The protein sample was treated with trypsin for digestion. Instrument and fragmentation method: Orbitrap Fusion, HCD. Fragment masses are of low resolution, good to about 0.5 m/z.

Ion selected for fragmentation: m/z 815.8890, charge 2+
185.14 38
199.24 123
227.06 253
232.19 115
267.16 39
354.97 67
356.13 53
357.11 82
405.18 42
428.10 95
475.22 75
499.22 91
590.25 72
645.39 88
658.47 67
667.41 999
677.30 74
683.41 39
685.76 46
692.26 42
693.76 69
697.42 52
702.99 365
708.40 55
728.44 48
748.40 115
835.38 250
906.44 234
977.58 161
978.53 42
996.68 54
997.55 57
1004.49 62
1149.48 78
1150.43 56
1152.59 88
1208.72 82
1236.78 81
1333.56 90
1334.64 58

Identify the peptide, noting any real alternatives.
LLAPSGDAASASDAGDGR
P(correct): 99%

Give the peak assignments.
a2 = 199.24; b2 = 227.06; y2 = 232.19; y5 = 475.22; y6 = 590.25; y15-H2O^2+ = 658.47; y15^2+ = 667.41; y7 = 677.30; a8 = 697.42; y16^2+ = 702.99; b8-NH3 = 708.40; y8 = 748.40; y9 = 835.38; y10 = 906.44; y11 = 977.58; y11 M+1 = 978.53; y13 = 1149.48; y13 M+1 = 1150.43; y15 = 1333.56; y15 M+1 = 1334.64

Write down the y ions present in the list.
y2, y5, y6, y7, y8, y9, y10, y11, y13, y15 and y16.